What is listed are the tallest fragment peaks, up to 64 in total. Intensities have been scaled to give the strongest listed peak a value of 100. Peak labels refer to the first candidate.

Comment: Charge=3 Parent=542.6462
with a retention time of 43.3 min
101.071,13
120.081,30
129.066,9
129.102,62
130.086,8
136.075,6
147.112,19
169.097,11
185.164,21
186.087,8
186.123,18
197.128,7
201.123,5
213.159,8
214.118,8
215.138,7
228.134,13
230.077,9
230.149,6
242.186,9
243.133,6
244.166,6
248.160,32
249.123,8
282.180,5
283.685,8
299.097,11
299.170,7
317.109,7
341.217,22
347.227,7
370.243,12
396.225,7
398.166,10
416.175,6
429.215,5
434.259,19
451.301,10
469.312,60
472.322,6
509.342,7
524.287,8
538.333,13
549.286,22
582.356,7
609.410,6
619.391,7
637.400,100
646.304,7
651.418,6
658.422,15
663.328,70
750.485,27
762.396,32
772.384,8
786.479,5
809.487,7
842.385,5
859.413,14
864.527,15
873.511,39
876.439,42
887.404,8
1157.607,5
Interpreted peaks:
| m/z | ion |
|---|---|
| 147.112 | y1 +K |
| 248.160 | y2 +T |
| 347.227 | y3 +V |
| 434.259 | y4 +S |
| 549.286 | y5 +D |
| 663.328 | y6 +N |
| 762.396 | y7 +V |
| 876.439 | y8 +N |
| 1157.607 | y11 +PAI |
| 129.066 | b2 +GA |
| 370.243 | b4 +LK |
| 469.312 | b5 +V |
| 283.685 | b6(2+) +P |
| 637.400 | b7 +A |
| 750.485 | b8 +I |
| 864.527 | b9 +N |
| 129.102 | y1-H2O |
| 130.086 | y1-NH3 |
| 230.149 | y2-H2O |
| 646.304 | y6-NH3 |
| 859.413 | y8-NH3 |
| 451.301 | b5-H2O |
| 619.391 | b7-H2O |
| 101.071 | a2 |
| 609.410 | a7 |
| 169.097 | int PA |
| 186.123 | int NV-CO |
| 197.128 | int VP |
| 201.123 | int VT |
| 214.118 | int NV |
| 228.134 | int IN |
| 230.077 | int ND |
| 242.186 | int LK |
| 282.180 | int PAI |
| 299.097 | int NDS-H2O |
| 299.170 | int AIN |
| 317.109 | int NDS |
| 396.225 | int PAIN |
| 416.175 | int VNDS |
Potential peptides:
* GALKVPAINVNDSVTK, 99%
Mods: none; Chemical formula: C71H124N20O23; Calculated monoisotopic mass: 1624.9148 Da; Matched intensity: 73%; Protein match: Adenosylhomocysteinase (LOC116299112, A0A6P8I4X0); Location: 174-189; Precursor neutral mass: 1624.917 Da
Likely interfering peptide: VISQSVAILR, 2+, precursor 543.34. Ions: b2 213.159, y4 472.322, y6 658.422, y7 786.479, y8 873.511

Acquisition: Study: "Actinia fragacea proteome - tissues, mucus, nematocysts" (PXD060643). The sample was prepared from Actinia fragacea. Sample details: material: nematocysts; extract: SDT buffer protein extract, trypsin digest. enzyme=trypsin. Instrument: Q Exactive HF.